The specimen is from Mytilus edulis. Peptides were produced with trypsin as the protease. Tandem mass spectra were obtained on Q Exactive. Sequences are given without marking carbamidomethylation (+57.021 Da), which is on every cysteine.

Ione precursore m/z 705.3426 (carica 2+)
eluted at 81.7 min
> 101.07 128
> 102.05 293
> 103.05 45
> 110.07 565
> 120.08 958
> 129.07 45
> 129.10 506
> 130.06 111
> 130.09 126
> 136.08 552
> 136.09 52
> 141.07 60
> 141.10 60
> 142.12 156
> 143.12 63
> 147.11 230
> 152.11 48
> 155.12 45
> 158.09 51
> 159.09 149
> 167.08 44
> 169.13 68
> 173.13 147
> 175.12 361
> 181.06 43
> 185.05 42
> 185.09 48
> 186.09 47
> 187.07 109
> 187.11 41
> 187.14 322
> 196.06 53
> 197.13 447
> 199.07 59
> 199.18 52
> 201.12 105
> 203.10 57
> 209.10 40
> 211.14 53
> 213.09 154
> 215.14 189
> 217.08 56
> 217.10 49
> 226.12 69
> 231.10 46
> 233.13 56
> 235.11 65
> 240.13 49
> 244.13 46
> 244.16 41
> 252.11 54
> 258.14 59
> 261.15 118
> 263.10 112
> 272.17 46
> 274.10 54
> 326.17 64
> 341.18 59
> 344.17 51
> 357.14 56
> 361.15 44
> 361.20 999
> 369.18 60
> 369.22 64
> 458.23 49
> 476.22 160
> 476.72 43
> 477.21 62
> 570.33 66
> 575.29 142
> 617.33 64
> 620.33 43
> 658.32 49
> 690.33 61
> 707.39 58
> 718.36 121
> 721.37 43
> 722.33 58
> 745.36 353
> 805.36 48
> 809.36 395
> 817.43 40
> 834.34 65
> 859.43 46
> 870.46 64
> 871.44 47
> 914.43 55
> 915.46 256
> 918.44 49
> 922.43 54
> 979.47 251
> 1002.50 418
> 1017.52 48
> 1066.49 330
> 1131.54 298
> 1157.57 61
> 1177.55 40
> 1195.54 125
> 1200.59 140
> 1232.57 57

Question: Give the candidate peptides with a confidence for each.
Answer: LTESGLSM(ox)VDWR
Posterior probability: 99%

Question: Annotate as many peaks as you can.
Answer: 175.12: y1; 361.20: y2; 476.22: y3; 575.29: y4; 722.33: y5; 809.36: y6; 922.43: y7; 979.47: y8; 1066.49: y9; 1195.54: y10; 215.14: b2; 158.09: y1-NH3; 344.17: y2-NH3; 658.32: y5-CH4SO; 745.36: y6-CH4SO; 915.46: y8-CH4SO; 1002.50: y9-CH4SO; 1131.54: y10-CH4SO; 197.13: b2-H2O; 326.17: b3-H2O; 870.46: b9-CH4SO; 187.14: a2; 240.13: int. SGL-H2O; 258.14: int. SGL; 274.10: int. ESG; 102.05: imm E; 159.09: imm W

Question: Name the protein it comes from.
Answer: COX15 (MEDL_57111, A0A8S3UUY7), residues 107 to 118.

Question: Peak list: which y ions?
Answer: y1, y2, y3, y4, y5, y6, y7, y8, y9 and y10.